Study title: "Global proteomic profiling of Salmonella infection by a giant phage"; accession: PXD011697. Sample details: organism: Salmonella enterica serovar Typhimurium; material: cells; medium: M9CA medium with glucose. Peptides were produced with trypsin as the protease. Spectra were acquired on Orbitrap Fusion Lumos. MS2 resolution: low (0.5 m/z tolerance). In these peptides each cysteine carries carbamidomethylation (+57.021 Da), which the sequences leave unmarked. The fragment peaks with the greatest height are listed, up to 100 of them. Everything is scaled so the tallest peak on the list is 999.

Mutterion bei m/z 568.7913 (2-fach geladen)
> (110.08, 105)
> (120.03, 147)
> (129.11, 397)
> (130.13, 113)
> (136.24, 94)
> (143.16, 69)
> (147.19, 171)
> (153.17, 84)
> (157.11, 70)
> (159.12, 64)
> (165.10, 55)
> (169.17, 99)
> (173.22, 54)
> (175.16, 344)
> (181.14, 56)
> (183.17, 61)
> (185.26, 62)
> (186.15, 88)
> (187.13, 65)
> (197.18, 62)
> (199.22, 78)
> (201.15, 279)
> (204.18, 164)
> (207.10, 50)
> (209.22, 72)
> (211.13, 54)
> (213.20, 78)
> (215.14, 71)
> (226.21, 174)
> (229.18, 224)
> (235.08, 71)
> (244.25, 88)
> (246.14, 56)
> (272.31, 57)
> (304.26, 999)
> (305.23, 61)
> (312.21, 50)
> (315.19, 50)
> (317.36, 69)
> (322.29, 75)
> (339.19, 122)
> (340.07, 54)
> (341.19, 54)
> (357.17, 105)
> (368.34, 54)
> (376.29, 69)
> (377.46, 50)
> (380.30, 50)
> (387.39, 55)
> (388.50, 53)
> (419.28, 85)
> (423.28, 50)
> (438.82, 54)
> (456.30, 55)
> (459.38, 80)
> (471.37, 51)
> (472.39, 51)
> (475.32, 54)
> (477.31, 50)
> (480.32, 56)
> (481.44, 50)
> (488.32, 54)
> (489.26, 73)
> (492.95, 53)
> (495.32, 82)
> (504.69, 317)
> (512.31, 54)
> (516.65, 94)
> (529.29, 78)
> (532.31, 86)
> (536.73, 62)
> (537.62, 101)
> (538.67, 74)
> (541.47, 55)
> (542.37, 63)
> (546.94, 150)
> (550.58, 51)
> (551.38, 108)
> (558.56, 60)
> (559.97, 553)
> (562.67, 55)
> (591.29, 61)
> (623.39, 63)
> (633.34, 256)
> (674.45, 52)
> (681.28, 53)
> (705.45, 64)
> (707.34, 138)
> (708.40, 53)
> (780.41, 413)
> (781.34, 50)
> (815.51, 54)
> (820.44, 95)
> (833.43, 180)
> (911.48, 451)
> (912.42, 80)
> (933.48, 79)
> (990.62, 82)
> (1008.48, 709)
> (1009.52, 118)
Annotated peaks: 175.16 -> y1 | 304.26 -> y2 | 419.28 -> y3 | 532.31 -> y4 | 633.34 -> y5 | 780.41 -> y6 | 911.48 -> y7 | 1008.48 -> y8 | 504.69 -> y8^2+ | 226.21 -> b2 | 357.17 -> b3 | 833.43 -> b7 | 157.11 -> y1-H2O | 209.22 -> b2-NH3 | 339.19 -> b3-H2O | 815.51 -> b7-H2O | 559.97 -> parent-H2O^2+ | 120.03 -> immonium F | 781.34 -> y6 iso1 | 912.42 -> y7 iso1 | 1009.52 -> y8 iso1
Likeliest peptide: KPMFTLDER
Confidence in the match: 0.99
Other candidates: none found
Chemical formula: C50H81N13O15S
Theoretical neutral mass: 1135.5696 Da
Precursor mass error: -1.3 ppm
Share of listed intensity explained: 46%
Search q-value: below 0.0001